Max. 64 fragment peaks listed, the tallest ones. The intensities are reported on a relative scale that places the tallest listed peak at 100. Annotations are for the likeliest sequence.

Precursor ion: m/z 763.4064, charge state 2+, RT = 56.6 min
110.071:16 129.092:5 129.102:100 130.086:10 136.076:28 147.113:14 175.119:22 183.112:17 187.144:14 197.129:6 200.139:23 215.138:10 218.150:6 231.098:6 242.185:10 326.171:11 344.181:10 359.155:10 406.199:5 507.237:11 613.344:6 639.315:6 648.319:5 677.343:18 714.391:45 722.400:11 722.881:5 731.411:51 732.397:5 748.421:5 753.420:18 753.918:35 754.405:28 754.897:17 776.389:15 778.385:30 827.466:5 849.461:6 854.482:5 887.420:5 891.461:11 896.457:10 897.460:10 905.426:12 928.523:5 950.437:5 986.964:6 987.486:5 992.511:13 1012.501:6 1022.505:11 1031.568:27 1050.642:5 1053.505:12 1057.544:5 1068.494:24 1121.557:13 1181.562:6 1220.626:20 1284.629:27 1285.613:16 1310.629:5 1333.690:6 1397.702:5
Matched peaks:
- Y immonium, 136.076
- y1, 175.119
- b2, 242.185
- internal-ETL-H2O, 326.171
- internal-ETL, 344.181
- internal-LYE, 406.199
- y4, 507.237
- b11-NH3++, 639.315
- y6, 677.343
- y7-CH4SO, 714.391
- b6-NH3, 731.411
- b6, 748.421
- precursor-H2O++, 754.405
- precursor-NH3++, 754.897
- y7, 778.385
- y8-CH4SO, 827.466
- b7, 849.461
- y8, 891.461
- y9-CH4SO, 928.523
- y9, 992.511
- y10, 1121.557
- y11-CH4SO, 1220.626
- y11, 1284.629
- b12-H2O, 1333.690
- y12, 1397.702
Candidate sequences:
#1 KLYETLTGIQM[Oxidation]GR - 99%
Mods: oxidation on M11
Chemical formula: C66H112N18O21S
Theoretical neutral mass: 1524.7970 Da
Precursor mass error: +0.8 ppm
Share of listed intensity explained: 45%
Bonds covered: 9 of 12
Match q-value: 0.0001
Order taken from the database: G8-I9, Q10-G12

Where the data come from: enzyme=trypsin.